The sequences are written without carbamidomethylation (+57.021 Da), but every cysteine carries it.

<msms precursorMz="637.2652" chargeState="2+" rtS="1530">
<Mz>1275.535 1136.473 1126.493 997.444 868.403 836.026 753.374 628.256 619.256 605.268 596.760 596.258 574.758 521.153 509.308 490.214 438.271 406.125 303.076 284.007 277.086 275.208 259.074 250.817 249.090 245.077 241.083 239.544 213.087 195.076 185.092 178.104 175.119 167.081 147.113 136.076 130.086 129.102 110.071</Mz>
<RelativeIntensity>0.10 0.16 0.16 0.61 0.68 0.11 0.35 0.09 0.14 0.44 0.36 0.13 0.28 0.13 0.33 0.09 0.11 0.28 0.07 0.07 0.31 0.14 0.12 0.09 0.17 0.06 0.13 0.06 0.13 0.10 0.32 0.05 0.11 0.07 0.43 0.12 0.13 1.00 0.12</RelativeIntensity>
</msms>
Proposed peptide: M[Oxidation]EEDEDAYKK (high, 99%)
Formula: C52H80N12O23S; Bond coverage: 8 of 9; Organism: Homo sapiens; Precursor neutral mass: 1272.516 Da; Order not fixed by the main ion series: E5-D6
Identified fragments: 147.11 y1, 275.21 y2, 438.27 y3, 509.31 y4, 753.37 y6, 868.40 y7, 997.44 y8, 1126.49 y9, 277.09 b2, 406.13 b3, 521.15 b4, 129.10 y1-H2O, 130.09 y1-NH3, 213.09 b2-CH4SO, 259.07 b2-H2O, 249.09 a2, 605.27 p-CH4SO(2+), 628.26 p-H2O(2+), 245.08 int ED, 136.08 imm Y

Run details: In terms of species, the sample is from Homo sapiens. Fragmentation was carried out by HCD.